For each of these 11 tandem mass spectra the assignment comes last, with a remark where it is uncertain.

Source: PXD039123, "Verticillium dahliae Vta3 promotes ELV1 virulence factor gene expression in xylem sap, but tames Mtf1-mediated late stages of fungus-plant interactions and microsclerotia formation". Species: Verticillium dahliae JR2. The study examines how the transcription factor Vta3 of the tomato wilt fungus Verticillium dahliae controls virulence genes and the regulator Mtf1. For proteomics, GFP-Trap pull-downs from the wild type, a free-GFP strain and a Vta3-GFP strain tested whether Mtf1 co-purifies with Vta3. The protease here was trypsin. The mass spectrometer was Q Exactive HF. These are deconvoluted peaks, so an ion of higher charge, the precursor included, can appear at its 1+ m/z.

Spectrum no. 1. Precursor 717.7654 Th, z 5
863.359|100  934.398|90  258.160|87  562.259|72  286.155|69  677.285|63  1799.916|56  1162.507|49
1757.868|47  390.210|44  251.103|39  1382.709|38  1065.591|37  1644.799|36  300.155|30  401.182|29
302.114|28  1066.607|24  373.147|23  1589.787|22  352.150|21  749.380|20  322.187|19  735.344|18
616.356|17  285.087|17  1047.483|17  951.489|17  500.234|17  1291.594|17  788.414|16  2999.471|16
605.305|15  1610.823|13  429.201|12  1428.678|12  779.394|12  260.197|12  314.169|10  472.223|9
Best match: VWDAIEAVNTKGEYHIISGPIKDIAWDGDSQR as its M+1 isotope
Estimated probability: 85%
Lower-ranked matches: nothing close
Intensity explained: 64% | Cleavages seen: 14 of 31 | Order not fixed by the main ion series: V1-W2, E6-I16, G19-K22, G28-D29, S30-R32
Assigned peaks:
863.359|100(y7)  934.398|90(y8)  258.160|87(a2)  562.259|72(y5)  286.155|69(b2)  677.285|63(y6)  1799.916|56(n/a)  1162.507|49(y10)
1757.868|47(y16)  390.210|44(y3)  251.103|39(n/a)  1382.709|38(n/a)  1065.591|37(n/a)  1644.799|36(y15)  300.155|30(DAI internal)  401.182|29(b3)
302.114|28(WD internal)  1066.607|24(n/a)  373.147|23(n/a)  1589.787|22(n/a)  352.150|21(n/a)  749.380|20(n/a)  322.187|19(n/a)  735.344|18(n/a)
616.356|17(n/a)  285.087|17(n/a)  1047.483|17(y9)  951.489|17(n/a)  500.234|17(n/a)  1291.594|17(n/a)  788.414|16(n/a)  2999.471|16(y27)
605.305|15(n/a)  1610.823|13(n/a)  429.201|12(DAIE internal)  1428.678|12(n/a)  779.394|12(y14^2)  260.197|12(n/a)  314.169|10(AIE internal)  472.223|9(b4)

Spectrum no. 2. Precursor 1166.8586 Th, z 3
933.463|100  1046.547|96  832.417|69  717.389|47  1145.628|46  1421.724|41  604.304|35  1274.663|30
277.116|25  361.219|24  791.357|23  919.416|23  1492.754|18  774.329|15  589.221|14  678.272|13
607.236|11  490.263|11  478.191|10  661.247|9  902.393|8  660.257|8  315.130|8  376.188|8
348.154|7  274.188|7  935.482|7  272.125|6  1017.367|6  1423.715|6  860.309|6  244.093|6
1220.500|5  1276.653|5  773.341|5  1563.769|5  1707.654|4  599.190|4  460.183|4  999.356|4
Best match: EAYNEALQN(+0.98)GEADEDGVEAAFEVITDINESVR
Estimated probability: 85%
Lower-ranked matches: nothing close
Intensity explained: 89% | Cleavages seen: 18 of 31 | Order not fixed by the main ion series: E1-N4, N9-E11, A12-G16, V17-A19, E22-V23, V31-R32
Assigned peaks:
933.463|100(y8)  1046.547|96(y9)  832.417|69(y7)  717.389|47(y6)  1145.628|46(n/a)  1421.724|41(y12)  604.304|35(y5)  1274.663|30(y11)
277.116|25(FE internal)  361.219|24(y3)  791.357|23(b7)  919.416|23(b8)  1492.754|18(y13)  774.329|15(b7-NH3)  589.221|14(b5-H2O)  678.272|13(b6)
607.236|11(b5)  490.263|11(y4)  478.191|10(b4)  661.247|9(b6-NH3)  902.393|8(b8-NH3)  660.257|8(b6-H2O)  315.130|8(NEA internal)  376.188|8(FEV internal)
348.154|7(AFE internal)  274.188|7(y2)  935.482|7(n/a)  272.125|6(DGV internal)  1017.367|6(n/a)  1423.715|6(n/a)  860.309|6(n/a)  244.093|6(NE internal)
1220.500|5(b11)  1276.653|5(n/a)  773.341|5(b7-H2O)  1563.769|5(n/a)  1707.654|4(b16)  599.190|4(n/a)  460.183|4(b4-H2O)  999.356|4(n/a)

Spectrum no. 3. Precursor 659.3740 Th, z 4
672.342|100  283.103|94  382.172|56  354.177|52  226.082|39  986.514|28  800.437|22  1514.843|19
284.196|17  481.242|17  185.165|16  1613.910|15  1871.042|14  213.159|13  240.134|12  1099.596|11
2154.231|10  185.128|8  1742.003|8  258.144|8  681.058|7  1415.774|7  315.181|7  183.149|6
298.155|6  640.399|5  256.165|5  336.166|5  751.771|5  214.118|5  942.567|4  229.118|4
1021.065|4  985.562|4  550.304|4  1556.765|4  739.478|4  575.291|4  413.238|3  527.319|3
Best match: AN(-17.03)GGVVLAVEKVVTSKLWKPNANTR
Estimated probability: 70%
Lower-ranked matches: nothing close
Assigned peaks:
672.342|100(y6)  283.103|94(b4)  382.172|56(b5)  354.177|52(a5)  226.082|39(b3)  986.514|28(y8)  800.437|22(y7)  1514.843|19(y13)
284.196|17(VLA internal)  481.242|17(b6)  185.165|16(VL-CO internal)  1613.910|15(y14)  1871.042|14(y16)  213.159|13(VL internal)  240.134|12(EK-H2O internal)  1099.596|11(y9)
2154.231|10(y19)  185.128|8(LA internal)  1742.003|8(y15)  258.144|8(EK internal)  681.058|7(y18^3)  1415.774|7(y12)  315.181|7(WK internal)  183.149|6(n/a)
298.155|6(n/a)  640.399|5(n/a)  256.165|5(GVV internal)  336.166|5(n/a)  751.771|5(y20^3)  214.118|5(GGV internal)  942.567|4(n/a)  229.118|4(VE internal)
1021.065|4(n/a)  985.562|4(y17^2)  550.304|4(y9^2)  1556.765|4(n/a)  739.478|4(n/a)  575.291|4(y5)  413.238|3(LAVE internal)  527.319|3(n/a)

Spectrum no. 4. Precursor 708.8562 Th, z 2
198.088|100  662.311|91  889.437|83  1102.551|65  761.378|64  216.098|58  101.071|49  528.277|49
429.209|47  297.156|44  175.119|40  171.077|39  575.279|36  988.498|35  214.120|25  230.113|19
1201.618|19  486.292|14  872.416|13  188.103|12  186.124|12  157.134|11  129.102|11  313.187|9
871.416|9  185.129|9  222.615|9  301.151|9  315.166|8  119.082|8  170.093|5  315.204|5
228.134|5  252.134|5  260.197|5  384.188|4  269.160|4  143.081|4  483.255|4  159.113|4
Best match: (+57.02)-ASVNVQVSPTSDR
Estimated probability: 75%
Lower-ranked matches: nothing close
Assigned peaks:
198.088|100(b2-H2O)  662.311|91(y6)  889.437|83(y8)  1102.551|65(y10)  761.378|64(y7)  216.098|58(b2)  101.071|49(a1)  528.277|49(b5)
429.209|47(b4)  297.156|44(b3-H2O)  175.119|40(y1)  171.077|39(n/a)  575.279|36(y5)  988.498|35(y9)  214.120|25(VN internal)  230.113|19(n/a)
1201.618|19(y11)  486.292|14(n/a)  872.416|13(y8-NH3)  188.103|12(a2)  186.124|12(VN-CO internal)  157.134|11(n/a)  129.102|11(n/a)  313.187|9(VNV internal)
871.416|9(n/a)  185.129|9(n/a)  222.615|9(n/a)  301.151|9(SVN internal)  315.166|8(b3)  119.082|8(n/a)  170.093|5(n/a)  315.204|5(n/a)
228.134|5(VQ internal)  252.134|5(n/a)  260.197|5(n/a)  384.188|4(n/a)  269.160|4(n/a)  143.081|4(n/a)  483.255|4(n/a)  159.113|4(n/a)

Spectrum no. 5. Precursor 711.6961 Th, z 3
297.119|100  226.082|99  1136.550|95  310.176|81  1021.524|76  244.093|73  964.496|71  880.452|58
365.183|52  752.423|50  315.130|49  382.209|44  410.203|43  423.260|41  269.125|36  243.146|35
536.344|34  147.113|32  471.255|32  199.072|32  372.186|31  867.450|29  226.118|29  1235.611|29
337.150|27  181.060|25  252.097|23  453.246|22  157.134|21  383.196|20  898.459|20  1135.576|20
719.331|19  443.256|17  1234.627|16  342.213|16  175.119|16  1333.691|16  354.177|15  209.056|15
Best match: ENAIENKVVN(+0.98)GPDSELLYK
Estimated probability: 99%
Lower-ranked matches: nothing close
Intensity explained: 71% | Cleavages seen: 12 of 18 | Order not fixed by the main ion series: E1-N2, I4-V8, S14-E15
Assigned peaks:
297.119|100(b3-H2O)  226.082|99(b2-H2O)  1136.550|95(y10)  310.176|81(y2)  1021.524|76(y9)  244.093|73(b2)  964.496|71(y8)  880.452|58(b8-H2O)
365.183|52(n/a)  752.423|50(y6)  315.130|49(b3)  382.209|44(n/a)  410.203|43(b4-H2O)  423.260|41(y3)  269.125|36(n/a)  243.146|35(NK internal)
536.344|34(y4)  147.113|32(y1)  471.255|32(ENKV internal)  199.072|32(n/a)  372.186|31(ENK internal)  867.450|29(y7)  226.118|29(n/a)  1235.611|29(y11)
337.150|27(n/a)  181.060|25(n/a)  252.097|23(n/a)  453.246|22(n/a)  157.134|21(n/a)  383.196|20(n/a)  898.459|20(b8)  1135.576|20(n/a)
719.331|19(n/a)  443.256|17(n/a)  1234.627|16(n/a)  342.213|16(NKV internal)  175.119|16(n/a)  1333.691|16(n/a)  354.177|15(ENK-H2O internal)  209.056|15(n/a)

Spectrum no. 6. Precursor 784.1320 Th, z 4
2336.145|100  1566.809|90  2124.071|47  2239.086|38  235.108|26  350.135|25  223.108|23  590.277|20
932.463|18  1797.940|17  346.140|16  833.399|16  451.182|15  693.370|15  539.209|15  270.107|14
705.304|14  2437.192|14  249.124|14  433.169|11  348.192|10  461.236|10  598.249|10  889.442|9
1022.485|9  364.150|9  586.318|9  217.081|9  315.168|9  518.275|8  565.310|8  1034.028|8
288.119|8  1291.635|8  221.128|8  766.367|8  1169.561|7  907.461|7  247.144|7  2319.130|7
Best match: YADTFVTPN(+0.98)GPGDARPTAQQIVKDEGAEGK
Estimated probability: 95%
Lower-ranked matches: nothing close
Intensity explained: 72% | Cleavages seen: 15 of 29 | Order not fixed by the main ion series: Y1-A2, P11-D13, A14-I21, G26-K30
Assigned peaks:
2336.145|100(y23)  1566.809|90(n/a)  2124.071|47(y21)  2239.086|38(y22)  235.108|26(b2)  350.135|25(b3)  223.108|23(n/a)  590.277|20(y6)
932.463|18(y9)  1797.940|17(y17)  346.140|16(DTF-H2O internal)  833.399|16(y8)  451.182|15(b4)  693.370|15(n/a)  539.209|15(PN(+0.98)GPGD internal)  270.107|14(PN(+0.98)G internal)
705.304|14(y7)  2437.192|14(y24)  249.124|14(TF internal)  433.169|11(b4-H2O)  348.192|10(TFV internal)  461.236|10(y5)  598.249|10(b5)  889.442|9(n/a)
1022.485|9(n/a)  364.150|9(DTF internal)  586.318|9(n/a)  217.081|9(DT internal)  315.168|9(y3-H2O)  518.275|8(n/a)  565.310|8(n/a)  1034.028|8(y20^2)
288.119|8(ADT internal)  1291.635|8(n/a)  221.128|8(TF-CO internal)  766.367|8(n/a)  1169.561|7(n/a)  907.461|7(n/a)  247.144|7(FV internal)  2319.130|7(y23-NH3)

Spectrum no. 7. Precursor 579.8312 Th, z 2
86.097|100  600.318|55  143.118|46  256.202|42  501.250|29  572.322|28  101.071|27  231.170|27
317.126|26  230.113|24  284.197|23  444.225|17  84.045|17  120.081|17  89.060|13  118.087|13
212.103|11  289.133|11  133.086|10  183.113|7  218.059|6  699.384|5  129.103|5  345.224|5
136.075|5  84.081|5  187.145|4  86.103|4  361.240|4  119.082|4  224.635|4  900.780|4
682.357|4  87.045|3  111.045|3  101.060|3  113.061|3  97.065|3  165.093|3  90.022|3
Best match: (+57.02)-LLC(+57.02)GVVTQLV
Estimated probability: 75%
Lower-ranked matches: nothing close
Assigned peaks:
86.097|100(immonium L/I)  600.318|55(b5)  143.118|46(a1)  256.202|42(a2)  501.250|29(b4)  572.322|28(a5)  101.071|27(immonium Q)  231.170|27(y2)
317.126|26(C(+57.02)GV internal)  230.113|24(TQ internal)  284.197|23(b2)  444.225|17(b3)  84.045|17(immonium Q-NH3)  120.081|17(n/a)  89.060|13(n/a)  118.087|13(y1)
212.103|11(TQ-H2O internal)  289.133|11(n/a)  133.086|10(n/a)  183.113|7(n/a)  218.059|6(C(+57.02)G internal)  699.384|5(b6)  129.103|5(n/a)  345.224|5(n/a)
136.075|5(n/a)  84.081|5(n/a)  187.145|4(n/a)  86.103|4(n/a)  361.240|4(n/a)  119.082|4(n/a)  224.635|4(n/a)  900.780|4(n/a)
682.357|4(n/a)  87.045|3(n/a)  111.045|3(n/a)  101.060|3(n/a)  113.061|3(n/a)  97.065|3(n/a)  165.093|3(n/a)  90.022|3(n/a)

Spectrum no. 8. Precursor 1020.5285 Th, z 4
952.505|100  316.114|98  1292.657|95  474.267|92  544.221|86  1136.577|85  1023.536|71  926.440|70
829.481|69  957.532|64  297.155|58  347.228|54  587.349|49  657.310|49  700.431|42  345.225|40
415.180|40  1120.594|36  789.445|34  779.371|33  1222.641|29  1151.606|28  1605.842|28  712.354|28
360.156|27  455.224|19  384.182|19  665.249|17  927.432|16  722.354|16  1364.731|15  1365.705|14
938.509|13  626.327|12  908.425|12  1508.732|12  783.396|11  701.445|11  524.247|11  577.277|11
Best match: QFDFALGFPIPAQSASAVAAQQQVLQAAAQAYTQNVLSK as its M+1 isotope
Estimated probability: 25%
Lower-ranked matches: QFDFALGFPIPAQ(+0.98)SASAVAAQQQVLQAAAQAYTQNVLSK - 15%; QFDFALGFPIPAQSASAVAAQ(+0.98)QQVLQAAAQAYTQNVLSK - 15%; QFDFALGFPIPAQSASAVAAQQ(+0.98)QVLQAAAQAYTQNVLSK - 15%
The extra dalton could be deamidation or an isotope peak.
Assigned peaks (best match):
952.505|100(y8)  316.114|98(n/a)  1292.657|95(n/a)  474.267|92(n/a)  544.221|86(n/a)  1136.577|85(b10)  1023.536|71(y9)  926.440|70(b8)
829.481|69(n/a)  957.532|64(n/a)  297.155|58(PAQ internal)  347.228|54(y3)  587.349|49(n/a)  657.310|49(n/a)  700.431|42(n/a)  345.225|40(n/a)
415.180|40(n/a)  1120.594|36(n/a)  789.445|34(y7)  779.371|33(b7)  1222.641|29(y11)  1151.606|28(y10)  1605.842|28(y15)  712.354|28(n/a)
360.156|27(n/a)  455.224|19(PAQSA internal)  384.182|19(n/a)  665.249|17(n/a)  927.432|16(n/a)  722.354|16(b6)  1364.731|15(n/a)  1365.705|14(n/a)
938.509|13(n/a)  626.327|12(n/a)  908.425|12(b8-H2O)  1508.732|12(n/a)  783.396|11(n/a)  701.445|11(n/a)  524.247|11(n/a)  577.277|11(n/a)

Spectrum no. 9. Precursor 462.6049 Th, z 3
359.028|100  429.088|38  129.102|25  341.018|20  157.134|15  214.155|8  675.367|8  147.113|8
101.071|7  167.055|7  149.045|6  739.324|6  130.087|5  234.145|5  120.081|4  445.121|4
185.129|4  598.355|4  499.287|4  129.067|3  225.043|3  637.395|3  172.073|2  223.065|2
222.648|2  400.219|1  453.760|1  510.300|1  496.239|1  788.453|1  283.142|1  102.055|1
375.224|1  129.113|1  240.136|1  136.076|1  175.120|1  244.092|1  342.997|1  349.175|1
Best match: (+57.02)-ALKEVLGDKVEK
Estimated probability: 35%
Lower-ranked matches: ALK(+57.02)EVLGDKVEK - 25%; ALKE(+57.02)VLGDKVEK - 10%
Positional isomers that this scan does not fully resolve.
Assigned peaks (best match):
359.028|100(n/a)  429.088|38(n/a)  129.102|25(y1-H2O)  341.018|20(n/a)  157.134|15(n/a)  214.155|8(a2)  675.367|8(y6)  147.113|8(y1)
101.071|7(a1)  167.055|7(n/a)  149.045|6(n/a)  739.324|6(n/a)  130.087|5(y1-NH3)  234.145|5(n/a)  120.081|4(n/a)  445.121|4(n/a)
185.129|4(n/a)  598.355|4(b5)  499.287|4(b4)  129.067|3(b1)  225.043|3(n/a)  637.395|3(n/a)  172.073|2(n/a)  223.065|2(n/a)
222.648|2(n/a)  400.219|1(n/a)  453.760|1(n/a)  510.300|1(n/a)  496.239|1(n/a)  788.453|1(y7)  283.142|1(n/a)  102.055|1(immonium E)
375.224|1(y3)  129.113|1(n/a)  240.136|1(n/a)  136.076|1(n/a)  175.120|1(n/a)  244.092|1(n/a)  342.997|1(n/a)  349.175|1(n/a)

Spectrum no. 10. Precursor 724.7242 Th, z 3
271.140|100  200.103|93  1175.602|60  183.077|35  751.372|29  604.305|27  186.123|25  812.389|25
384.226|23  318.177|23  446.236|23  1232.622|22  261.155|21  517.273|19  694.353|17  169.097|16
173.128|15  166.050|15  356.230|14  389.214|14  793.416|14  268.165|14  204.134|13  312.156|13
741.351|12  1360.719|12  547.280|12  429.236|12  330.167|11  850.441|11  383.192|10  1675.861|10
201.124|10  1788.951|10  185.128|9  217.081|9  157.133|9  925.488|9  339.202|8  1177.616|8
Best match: unknown

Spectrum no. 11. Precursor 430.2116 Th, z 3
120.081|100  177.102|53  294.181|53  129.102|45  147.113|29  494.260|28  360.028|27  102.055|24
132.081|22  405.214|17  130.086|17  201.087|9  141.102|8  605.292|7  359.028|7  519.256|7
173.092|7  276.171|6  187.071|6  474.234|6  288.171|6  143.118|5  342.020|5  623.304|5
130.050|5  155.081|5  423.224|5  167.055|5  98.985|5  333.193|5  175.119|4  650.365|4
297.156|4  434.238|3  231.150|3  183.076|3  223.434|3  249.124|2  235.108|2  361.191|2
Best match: (+57.02)-FKADFEAEFK
Estimated probability: 65%
Lower-ranked matches: FK(+57.02)ADFEAEFK - 5%
Positional isomers that this scan does not fully resolve.
Assigned peaks (best match):
120.081|100(immonium F)  177.102|53(a1)  294.181|53(y2)  129.102|45(y1-H2O)  147.113|29(y1)  494.260|28(y4)  360.028|27(n/a)  102.055|24(immonium E)
132.081|22(n/a)  405.214|17(y3-H2O)  130.086|17(y1-NH3)  201.087|9(EA internal)  141.102|8(n/a)  605.292|7(y5-H2O)  359.028|7(n/a)  519.256|7(b4)
173.092|7(EA-CO internal)  276.171|6(y2-H2O)  187.071|6(AD internal)  474.234|6(n/a)  288.171|6(n/a)  143.118|5(n/a)  342.020|5(n/a)  623.304|5(y5)
130.050|5(n/a)  155.081|5(n/a)  423.224|5(y3)  167.055|5(n/a)  98.985|5(n/a)  333.193|5(b2)  175.119|4(n/a)  650.365|4(n/a)
297.156|4(n/a)  434.238|3(n/a)  231.150|3(n/a)  183.076|3(EA-H2O internal)  223.434|3(n/a)  249.124|2(n/a)  235.108|2(n/a)  361.191|2(n/a)